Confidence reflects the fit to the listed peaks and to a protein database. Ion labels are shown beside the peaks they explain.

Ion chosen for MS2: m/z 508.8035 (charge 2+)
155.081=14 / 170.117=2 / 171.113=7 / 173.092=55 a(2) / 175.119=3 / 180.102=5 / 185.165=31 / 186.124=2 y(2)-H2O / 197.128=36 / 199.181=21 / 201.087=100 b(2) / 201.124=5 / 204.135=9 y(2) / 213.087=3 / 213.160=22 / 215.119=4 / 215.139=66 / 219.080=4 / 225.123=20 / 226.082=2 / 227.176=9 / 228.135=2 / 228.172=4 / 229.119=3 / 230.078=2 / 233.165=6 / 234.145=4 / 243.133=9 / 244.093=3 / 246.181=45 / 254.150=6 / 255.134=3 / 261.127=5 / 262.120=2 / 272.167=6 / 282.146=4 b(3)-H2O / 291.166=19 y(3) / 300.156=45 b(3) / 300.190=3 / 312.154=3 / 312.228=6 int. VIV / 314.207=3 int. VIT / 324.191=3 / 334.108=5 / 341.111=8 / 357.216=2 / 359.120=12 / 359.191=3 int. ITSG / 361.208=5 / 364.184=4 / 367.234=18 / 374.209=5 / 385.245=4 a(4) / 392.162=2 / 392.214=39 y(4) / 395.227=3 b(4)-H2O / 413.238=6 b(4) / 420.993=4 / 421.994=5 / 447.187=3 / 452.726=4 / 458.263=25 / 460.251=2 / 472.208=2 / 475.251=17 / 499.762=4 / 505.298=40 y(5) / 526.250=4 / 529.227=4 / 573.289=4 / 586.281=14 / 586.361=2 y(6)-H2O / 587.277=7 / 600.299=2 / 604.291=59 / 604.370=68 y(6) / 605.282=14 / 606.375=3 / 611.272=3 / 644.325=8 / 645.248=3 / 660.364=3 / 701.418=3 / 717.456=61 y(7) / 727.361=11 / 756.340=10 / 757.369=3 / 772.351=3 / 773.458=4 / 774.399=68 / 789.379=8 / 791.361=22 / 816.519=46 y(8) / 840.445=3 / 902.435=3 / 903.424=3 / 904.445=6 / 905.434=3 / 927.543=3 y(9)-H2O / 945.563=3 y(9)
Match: AEVIVITSGK
Confidence in the match: 99%
Next best: none
Modified residues: none; Formula: C45H81N11O15; Theoretical neutral mass: 1015.5914 Da; Mass error: +1.1 ppm; Matched intensity: 40%; Bond coverage: 8 of 9; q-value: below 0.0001; Protein match: Septum site-determining protein MinD (minD2, O67033); Location: 2-11; Organism: Aquifex aeolicus; Observed mass: 1015.592 Da; Stretches of unproven order: G9-K10
Further peaks fit a co-eluting peptide: ELGIENDVK/2 at m/z 508.77, with 243.133 -> b(2); 246.181 -> y(2); 361.208 -> y(3); 475.251 -> y(4); 604.291 -> y(5); 774.399 -> y(7)

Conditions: The biological material was derived from Aquifex aeolicus. Recorded for this sample: strain: VF5; material: cells; medium: SME mineral medium with thiosulfate under H2/CO2; time: late exponential phase; extract: total protein extract (5% SDS), S-Trap digestion. The digesting enzyme was trypsin. The measurements used Q Exactive as the mass spectrometer and HCD for fragmentation.